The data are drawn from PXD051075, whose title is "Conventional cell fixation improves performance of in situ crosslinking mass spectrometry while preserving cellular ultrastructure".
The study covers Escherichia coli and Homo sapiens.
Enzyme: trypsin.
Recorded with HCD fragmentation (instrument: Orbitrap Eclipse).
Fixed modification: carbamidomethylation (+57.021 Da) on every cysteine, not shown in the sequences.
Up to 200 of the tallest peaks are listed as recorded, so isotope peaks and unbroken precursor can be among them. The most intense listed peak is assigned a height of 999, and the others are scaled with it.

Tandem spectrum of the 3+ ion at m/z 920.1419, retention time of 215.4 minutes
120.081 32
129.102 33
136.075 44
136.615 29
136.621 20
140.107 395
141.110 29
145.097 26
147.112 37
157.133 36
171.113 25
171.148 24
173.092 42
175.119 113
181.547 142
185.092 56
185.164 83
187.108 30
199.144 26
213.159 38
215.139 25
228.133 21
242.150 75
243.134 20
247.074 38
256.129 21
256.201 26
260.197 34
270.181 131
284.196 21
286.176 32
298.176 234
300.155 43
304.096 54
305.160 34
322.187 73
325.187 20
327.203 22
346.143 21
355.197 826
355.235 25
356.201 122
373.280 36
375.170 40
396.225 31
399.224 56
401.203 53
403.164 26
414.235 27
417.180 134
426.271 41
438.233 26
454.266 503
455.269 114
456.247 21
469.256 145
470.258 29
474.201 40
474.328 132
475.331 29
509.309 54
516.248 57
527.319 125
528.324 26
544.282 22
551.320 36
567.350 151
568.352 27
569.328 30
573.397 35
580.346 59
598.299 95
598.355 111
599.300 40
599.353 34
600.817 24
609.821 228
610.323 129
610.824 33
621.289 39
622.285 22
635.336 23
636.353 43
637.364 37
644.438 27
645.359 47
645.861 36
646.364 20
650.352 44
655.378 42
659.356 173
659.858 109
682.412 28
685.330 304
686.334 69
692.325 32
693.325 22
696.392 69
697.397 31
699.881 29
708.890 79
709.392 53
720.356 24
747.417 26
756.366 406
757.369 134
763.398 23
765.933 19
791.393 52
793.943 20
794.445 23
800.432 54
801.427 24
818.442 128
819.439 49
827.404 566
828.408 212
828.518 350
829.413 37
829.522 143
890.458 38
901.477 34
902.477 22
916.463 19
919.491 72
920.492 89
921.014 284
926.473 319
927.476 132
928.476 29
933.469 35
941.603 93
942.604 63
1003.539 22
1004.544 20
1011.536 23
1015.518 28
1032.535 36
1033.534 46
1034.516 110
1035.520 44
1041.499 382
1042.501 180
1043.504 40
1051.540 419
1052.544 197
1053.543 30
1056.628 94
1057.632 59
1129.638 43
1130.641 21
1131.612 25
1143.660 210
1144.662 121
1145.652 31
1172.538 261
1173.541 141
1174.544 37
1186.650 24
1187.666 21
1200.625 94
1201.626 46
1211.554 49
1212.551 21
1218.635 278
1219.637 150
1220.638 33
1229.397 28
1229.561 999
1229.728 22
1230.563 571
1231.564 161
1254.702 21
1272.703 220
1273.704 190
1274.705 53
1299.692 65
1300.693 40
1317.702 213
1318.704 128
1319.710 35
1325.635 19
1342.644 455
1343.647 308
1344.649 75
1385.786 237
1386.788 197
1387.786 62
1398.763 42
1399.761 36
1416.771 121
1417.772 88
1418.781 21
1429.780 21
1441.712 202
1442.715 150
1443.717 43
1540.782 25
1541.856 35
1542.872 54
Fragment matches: 175.119 y1, 322.187 y2, 469.256 y3, 598.299 y4, 685.330 y5, 756.366 y6, 827.404 y7, 926.473 y8, 1041.499 y9, 1172.538 y10, 1229.561 y11, 1342.644 y12, 1441.712 y13, 1540.782 y14, 173.092 b2, 286.176 b3, 527.319 b5, 598.355 b6, 655.378 b7, 818.442 b8, 1034.516 b10, 1218.635 b11, 609.821 b11^2+, 1317.702 b12, 659.356 b12^2+, 1416.771 b13, 708.890 b13^2+, 793.943 b15^2+, 305.160 y2-17, 1211.554 y11-18, 325.187 b4-18, 509.309 b5-18, 580.346 b6-18, 800.432 b8-18, 901.477 b9-18, 1200.625 b11-18, 600.817 b11-18^2+, 1299.692 b12-18, 650.352 b12-18^2+, 1398.763 b13-18, 699.881 b13-18^2+, 145.097 a2, 171.113 internal IG, 171.148 internal VV-28, 185.164 internal VI-28, 199.144 internal VV, 213.159 internal VI, 242.150 internal GK(+56.03), 247.074 internal MD, 256.201 internal K(+56.03)V-28, 270.181 internal VIG, 284.196 internal K(+56.03)V, 300.155 internal DK(+56.03), 304.096 internal GMD, 346.143 internal MDV, 355.235 internal IGK(+56.03), 399.224 internal DK(+56.03)V, 401.203 internal TDK(+56.03), 403.164 internal GMDV, 417.180 internal IGMD, 426.271 internal AIGK(+56.03), 120.081 F immonium, 136.075 Y immonium, 470.258 y3 M+1, 528.324 b5 M+1, 599.300 y4 M+1, 610.323 b11^2+ M+1, 610.824 b11^2+ M+2, 659.858 b12^2+ M+1, 686.334 y5 M+1, 709.392 b13^2+ M+1, 757.369 y6 M+1, 794.445 b15^2+ M+1, 819.439 b8 M+1, 828.408 y7 M+1, 829.413 y7 M+2, 902.477 b9-18 M+1, 927.476 y8 M+1, 928.476 y8 M+2, 1035.520 b10 M+1, 1042.501 y9 M+1, 1043.504 y9 M+2, 1173.541 y10 M+1, 1174.544 y10 M+2, 1201.626 b11-18 M+1, 1212.551 y11-18 M+1, 1219.637 b11 M+1, 1220.638 b11 M+2, 1230.563 y11 M+1, 1231.564 y11 M+2, 1300.693 b12-18 M+1, 1318.704 b12 M+1, 1319.710 b12 M+2, 1343.647 y12 M+1, 1344.649 y12 M+2, 1399.761 b13-18 M+1, 1417.772 b13 M+1, 1418.781 b13 M+2, 1442.715 y13 M+1, 1443.717 y13 M+2
Match: TAIGK(+56.03)AGYTDK(+56.03)VVIGMDVAASEFFR (45%)
Measured neutral mass: 2757.404 Da